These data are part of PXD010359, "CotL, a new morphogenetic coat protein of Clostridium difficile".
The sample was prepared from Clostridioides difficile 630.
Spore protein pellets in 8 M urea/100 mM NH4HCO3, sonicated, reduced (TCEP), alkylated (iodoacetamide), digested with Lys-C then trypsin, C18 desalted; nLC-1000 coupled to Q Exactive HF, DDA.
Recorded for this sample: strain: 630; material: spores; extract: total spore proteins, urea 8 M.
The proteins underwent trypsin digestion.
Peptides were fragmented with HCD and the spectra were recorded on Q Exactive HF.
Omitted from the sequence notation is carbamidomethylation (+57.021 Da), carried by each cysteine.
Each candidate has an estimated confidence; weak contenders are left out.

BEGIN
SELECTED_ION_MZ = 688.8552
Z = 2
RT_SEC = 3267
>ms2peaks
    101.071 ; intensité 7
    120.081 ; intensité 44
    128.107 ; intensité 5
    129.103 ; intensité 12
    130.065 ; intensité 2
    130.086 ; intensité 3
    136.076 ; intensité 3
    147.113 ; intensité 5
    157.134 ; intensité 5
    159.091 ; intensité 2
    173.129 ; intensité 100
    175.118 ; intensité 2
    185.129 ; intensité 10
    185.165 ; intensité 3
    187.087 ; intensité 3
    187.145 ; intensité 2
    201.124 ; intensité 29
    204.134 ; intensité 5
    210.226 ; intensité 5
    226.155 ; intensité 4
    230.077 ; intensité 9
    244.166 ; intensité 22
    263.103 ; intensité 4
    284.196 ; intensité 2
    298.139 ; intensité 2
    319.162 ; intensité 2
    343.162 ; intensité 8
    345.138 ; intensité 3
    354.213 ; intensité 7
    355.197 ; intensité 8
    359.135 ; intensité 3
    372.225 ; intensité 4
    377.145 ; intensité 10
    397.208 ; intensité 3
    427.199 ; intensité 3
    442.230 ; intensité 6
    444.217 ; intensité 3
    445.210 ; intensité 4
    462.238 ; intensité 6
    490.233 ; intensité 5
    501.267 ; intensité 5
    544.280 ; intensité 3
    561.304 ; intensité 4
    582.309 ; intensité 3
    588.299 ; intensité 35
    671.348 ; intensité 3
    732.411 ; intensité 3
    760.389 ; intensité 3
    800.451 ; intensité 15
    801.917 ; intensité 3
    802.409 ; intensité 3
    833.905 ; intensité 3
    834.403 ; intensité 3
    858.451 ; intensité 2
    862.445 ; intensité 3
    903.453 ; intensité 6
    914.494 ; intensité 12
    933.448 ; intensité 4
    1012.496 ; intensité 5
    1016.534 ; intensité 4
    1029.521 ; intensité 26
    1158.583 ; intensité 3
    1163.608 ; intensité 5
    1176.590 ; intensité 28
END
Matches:
1. TVFDNLVSEQPK | confident, 99%
Chemical formula: C61H97N15O21; Monoisotopic mass: 1375.6983 Da; Mass error: -1.8 ppm; Explained intensity: 77%; Backbone bonds with an ion: 9 of 11; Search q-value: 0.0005; Taxon: Clostridioides difficile
Identified fragments:
ion	m/z
immonium Q	101.071
immonium F	120.081
y1-18	129.103
y1-17	130.086
y1	147.113
a2	173.129
b2	201.124
y2-18	226.155
int(DN)	230.077
y2	244.166
int(FD)	263.103
int(DNL)	343.162
int(SEQ)	345.138
y3-18	354.213
y3-17	355.197
y3	372.225
int(FDN)	377.145
int(DNLV)	442.230
b4-18	445.210
int(FDNL)	490.233
y4	501.267
y5	588.299
y7	800.451
y8	914.494
y9-17	1012.496
y9	1029.521
y10-18	1158.583
y10	1176.590